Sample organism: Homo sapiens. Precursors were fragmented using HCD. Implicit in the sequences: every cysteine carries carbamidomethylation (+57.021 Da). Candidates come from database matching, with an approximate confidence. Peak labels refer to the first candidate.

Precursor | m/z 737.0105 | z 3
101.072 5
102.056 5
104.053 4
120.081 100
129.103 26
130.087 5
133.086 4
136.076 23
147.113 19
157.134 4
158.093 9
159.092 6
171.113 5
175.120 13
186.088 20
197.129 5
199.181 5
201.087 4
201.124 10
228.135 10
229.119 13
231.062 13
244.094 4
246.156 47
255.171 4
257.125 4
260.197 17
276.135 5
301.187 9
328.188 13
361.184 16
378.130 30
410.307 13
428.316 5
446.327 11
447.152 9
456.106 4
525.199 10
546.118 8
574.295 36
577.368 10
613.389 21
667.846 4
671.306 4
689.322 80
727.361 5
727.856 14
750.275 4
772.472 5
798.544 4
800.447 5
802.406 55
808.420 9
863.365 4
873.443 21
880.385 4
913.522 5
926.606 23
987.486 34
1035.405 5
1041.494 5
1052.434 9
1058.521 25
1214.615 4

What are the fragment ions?
175.120 y1+ +R | 246.156 y2+ +A | 361.184 y3+ +D | 574.295 y5+ +NV | 689.322 y6+ +D | 802.406 y7+ +L | 873.443 y8+ +A | 987.486 y9+ +N | 1058.521 y10+ +A | 1214.615 y12+ +GV | 231.062 b2+ +DD | 378.130 b3+ +F | 525.199 b4+ +F | 880.385 b7+ +QNL | 1052.434 b9+ +DG | 158.093 y1-NH3+ | 671.306 y6-H2O+ | 1041.494 y10-NH3+ | 750.275 b6-NH3+ | 863.365 b7-NH3+ | 1035.405 b9-NH3+ | 171.113 int VA | 186.088 int AN | 201.124 int LD-CO | 228.135 int NL | 229.119 int LD | 257.125 int ANA | 276.135 int FQ | 101.072 Q immonium | 120.081 F immonium

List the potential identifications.
DDFFQNLDGVANALDNVDAR
Assignment confidence: 0.99
Other candidates: none close